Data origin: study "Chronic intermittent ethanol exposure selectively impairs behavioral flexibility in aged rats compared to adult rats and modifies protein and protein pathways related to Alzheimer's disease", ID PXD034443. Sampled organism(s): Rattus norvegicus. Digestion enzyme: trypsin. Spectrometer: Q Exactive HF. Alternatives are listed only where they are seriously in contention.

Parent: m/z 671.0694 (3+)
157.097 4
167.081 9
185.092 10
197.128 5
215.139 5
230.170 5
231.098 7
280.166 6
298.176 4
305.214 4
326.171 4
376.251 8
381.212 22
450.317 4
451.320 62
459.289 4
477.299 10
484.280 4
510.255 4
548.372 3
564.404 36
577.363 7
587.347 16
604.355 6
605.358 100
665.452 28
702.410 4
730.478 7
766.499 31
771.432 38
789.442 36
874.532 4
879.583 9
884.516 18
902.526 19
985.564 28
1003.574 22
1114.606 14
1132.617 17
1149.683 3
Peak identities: 605.358 [b3], 451.320 [y1], 771.432 [b5-H2O], 789.442 [b5], 564.404 [y2], 766.499 [y4], 985.564 [b7-H2O], 665.452 [y3], 1003.574 [b7], 902.526 [b6], 884.516 [b6-H2O], 1132.617 [b8], 587.347 [b3-H2O], 1114.606 [b8-H2O], 185.092 [int(PS)], 477.299 [b2], 167.081 [int(PS-H2O)], 879.583 [y5], 376.251 [b1], 231.098 [int(TE)], 577.363 [a3], 280.166 [int(PSL-H2O)], 197.128 [int(LT-H2O)], 215.139 [int(LT)], 874.532 [a6], 157.097 [int(PS-CO)], 298.176 [int(PSL)], 305.214 [intact tag], 702.410 [b4], 459.289 [b2-H2O]
Putative peptide: (+304.21)-ATQPSLTELTTLK(+304.21) - secure, 99%
Elemental formula: C77[13C]14H157N17[15N]4O28; Monoisotopic mass: 2010.1858 Da; Error: +0.3 ppm; Bonds covered: 12 of 12; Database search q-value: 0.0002; Protein match: Disks large-associated protein 1 (Dlgap1, P97836); Species: Rattus norvegicus; Precursor neutral mass: 2010.186 Da